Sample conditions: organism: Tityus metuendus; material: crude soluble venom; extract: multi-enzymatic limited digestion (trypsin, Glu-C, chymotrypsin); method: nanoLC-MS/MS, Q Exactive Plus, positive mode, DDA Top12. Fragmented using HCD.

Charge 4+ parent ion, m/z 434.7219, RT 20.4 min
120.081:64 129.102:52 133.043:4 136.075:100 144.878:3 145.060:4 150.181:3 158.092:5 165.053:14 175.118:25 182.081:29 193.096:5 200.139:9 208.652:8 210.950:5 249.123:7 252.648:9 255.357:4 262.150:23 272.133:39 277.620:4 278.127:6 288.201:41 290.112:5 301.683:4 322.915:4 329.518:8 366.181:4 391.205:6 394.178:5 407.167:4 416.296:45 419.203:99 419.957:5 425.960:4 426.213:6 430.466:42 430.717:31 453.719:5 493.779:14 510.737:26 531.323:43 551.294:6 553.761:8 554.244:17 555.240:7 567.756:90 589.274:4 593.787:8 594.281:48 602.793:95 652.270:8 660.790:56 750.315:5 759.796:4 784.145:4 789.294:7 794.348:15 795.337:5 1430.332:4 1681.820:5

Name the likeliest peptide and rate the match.
- RDFICDRNNADKLR [confident]

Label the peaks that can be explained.
m/z 419.203: b3
m/z 602.793: y10²⁺
m/z 567.756: b9²⁺
m/z 120.081: Imm-F
m/z 660.790: b11²⁺
m/z 416.296: y3
m/z 531.323: y4
m/z 430.466: precursor-NH3⁴⁺
m/z 288.201: y2
m/z 272.133: b2
m/z 430.717: precursor-NH3⁴⁺ 13C
m/z 510.737: b8²⁺
m/z 175.118: y1
m/z 493.779: y8²⁺
m/z 200.139: y3-NH3²⁺
m/z 652.270: b11-NH3²⁺
m/z 208.652: y3²⁺
m/z 329.518: y8³⁺
m/z 593.787: y10-H2O²⁺
m/z 391.205: a3
m/z 551.294: y9²⁺
m/z 750.315: b6
m/z 158.092: y1-NH3
m/z 453.719: b7²⁺
m/z 301.683: y5²⁺

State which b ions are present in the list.
b2, b3, b6, b7, b8, b9 and b11.

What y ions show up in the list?
y1, y2, y3, y4, y5, y8, y9 and y10.

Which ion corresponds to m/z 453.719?
m/z 453.719 corresponds to b7²⁺, i.e. the first 7 residues (RDFICDR), charge 2+.